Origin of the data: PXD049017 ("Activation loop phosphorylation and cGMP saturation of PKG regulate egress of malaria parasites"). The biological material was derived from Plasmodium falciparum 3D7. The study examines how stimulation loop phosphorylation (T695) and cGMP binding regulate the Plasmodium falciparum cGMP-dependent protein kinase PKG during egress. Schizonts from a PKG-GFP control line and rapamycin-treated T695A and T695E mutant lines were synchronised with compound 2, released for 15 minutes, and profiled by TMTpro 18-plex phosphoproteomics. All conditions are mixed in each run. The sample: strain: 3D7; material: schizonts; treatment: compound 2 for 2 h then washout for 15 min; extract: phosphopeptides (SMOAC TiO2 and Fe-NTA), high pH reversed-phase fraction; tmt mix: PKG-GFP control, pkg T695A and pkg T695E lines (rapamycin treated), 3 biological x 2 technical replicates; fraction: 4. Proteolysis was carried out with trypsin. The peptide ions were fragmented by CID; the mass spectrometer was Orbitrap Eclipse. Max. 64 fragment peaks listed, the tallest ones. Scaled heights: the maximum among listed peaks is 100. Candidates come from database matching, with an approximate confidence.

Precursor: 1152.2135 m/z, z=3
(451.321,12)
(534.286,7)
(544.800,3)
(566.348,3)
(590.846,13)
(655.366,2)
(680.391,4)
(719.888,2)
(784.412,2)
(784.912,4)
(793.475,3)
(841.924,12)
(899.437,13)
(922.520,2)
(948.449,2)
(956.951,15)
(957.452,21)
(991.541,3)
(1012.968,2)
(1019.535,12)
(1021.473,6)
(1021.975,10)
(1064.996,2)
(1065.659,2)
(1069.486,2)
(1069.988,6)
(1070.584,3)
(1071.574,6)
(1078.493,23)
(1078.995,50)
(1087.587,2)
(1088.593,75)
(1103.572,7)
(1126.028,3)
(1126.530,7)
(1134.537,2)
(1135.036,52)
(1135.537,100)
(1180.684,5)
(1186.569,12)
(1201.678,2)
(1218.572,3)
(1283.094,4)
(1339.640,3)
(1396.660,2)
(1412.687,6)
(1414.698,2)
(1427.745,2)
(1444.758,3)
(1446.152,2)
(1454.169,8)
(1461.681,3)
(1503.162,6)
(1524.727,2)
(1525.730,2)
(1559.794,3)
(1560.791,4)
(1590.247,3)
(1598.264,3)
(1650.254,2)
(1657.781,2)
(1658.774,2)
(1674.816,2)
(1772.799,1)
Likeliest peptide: (+304.21)-NDK(+304.21)VDEEEDDDENIPS(+79.97)ELNDK(+304.21) (99%)
PTMs: a TMTpro tag on the N-terminus, a TMTpro tag on K3, phosphorylation on S16 and a TMTpro tag on K21
Share of listed intensity explained: 86%
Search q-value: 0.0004
Protein match: N-alpha-acetyltransferase 15, NatA auxiliary subunit, putative (PF3D7_1244100, Q8I4Y9)
Observed mass: 3453.619 Da
Assignments: y1 at 451.32; b2 at 534.29; y7-H3PO4 2+ at 544.80; y2 at 566.35; b5 2+ at 590.85; b6 2+ at 655.37; y3 at 680.39; b7 2+ at 719.89; b8 2+ at 784.41; b8 2+ isotope at 784.91; y4 at 793.48; b9 2+ at 841.92; b10 2+ at 899.44; y5 at 922.52; b11 2+ at 956.95; b11 2+ isotope at 957.45; y6-H3PO4 at 991.54; b12-NH3 2+ at 1012.97; b12 2+ at 1021.47; b12 2+ isotope at 1021.98; b4 at 1065.66; b13-H2O 2+ at 1069.49; b13-NH3 2+ at 1069.99; b13 2+ at 1078.49; b13 2+ isotope at 1079.00; y7-H3PO4 at 1088.59; b14-H2O 2+ at 1126.03; b14-NH3 2+ at 1126.53; b14 2+ at 1135.04; b14 2+ isotope at 1135.54; b5 at 1180.68; y7 at 1186.57; y8-H3PO4 at 1201.68; y9-NH3 at 1396.66; y10-H3PO4 at 1444.76; y10-H2O at 1524.73; y10-H2O isotope at 1525.73; y11-H3PO4 at 1559.79; y11-H3PO4 isotope at 1560.79; y11 at 1657.78; y11 isotope at 1658.77; y12-H3PO4 at 1674.82; y12 at 1772.80